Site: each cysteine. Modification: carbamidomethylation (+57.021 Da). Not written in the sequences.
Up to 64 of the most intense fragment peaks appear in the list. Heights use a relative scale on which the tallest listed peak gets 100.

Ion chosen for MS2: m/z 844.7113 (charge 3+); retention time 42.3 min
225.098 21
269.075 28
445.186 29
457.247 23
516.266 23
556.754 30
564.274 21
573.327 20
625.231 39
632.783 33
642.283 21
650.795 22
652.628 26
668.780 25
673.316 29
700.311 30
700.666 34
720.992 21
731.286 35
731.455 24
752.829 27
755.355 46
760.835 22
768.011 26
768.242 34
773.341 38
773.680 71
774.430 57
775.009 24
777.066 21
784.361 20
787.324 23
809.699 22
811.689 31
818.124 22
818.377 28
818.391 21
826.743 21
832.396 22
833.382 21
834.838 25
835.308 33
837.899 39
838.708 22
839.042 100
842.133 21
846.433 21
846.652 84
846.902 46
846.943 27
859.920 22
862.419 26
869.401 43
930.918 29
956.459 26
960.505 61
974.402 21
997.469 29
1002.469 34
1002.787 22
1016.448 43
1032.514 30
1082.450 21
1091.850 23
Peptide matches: {"VDSAEGLHVVLYDCSVGHGDCSR": "60%"}
Observed mass: 2531.112 Da
Identified fragments: {"625.231": "y11 2+", "731.286": "y6", "811.689": "y22 3+", "838.708": "prec-H2O 3+", "839.042": "prec-NH3 3+", "930.918": "y16 2+", "974.402": "y9"}

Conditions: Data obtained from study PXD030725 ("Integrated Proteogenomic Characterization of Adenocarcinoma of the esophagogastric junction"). Sample species: Homo sapiens. Recorded for this sample: material: esophagogastric junction tissue. The sample was digested using trypsin. Data were collected on autoflex.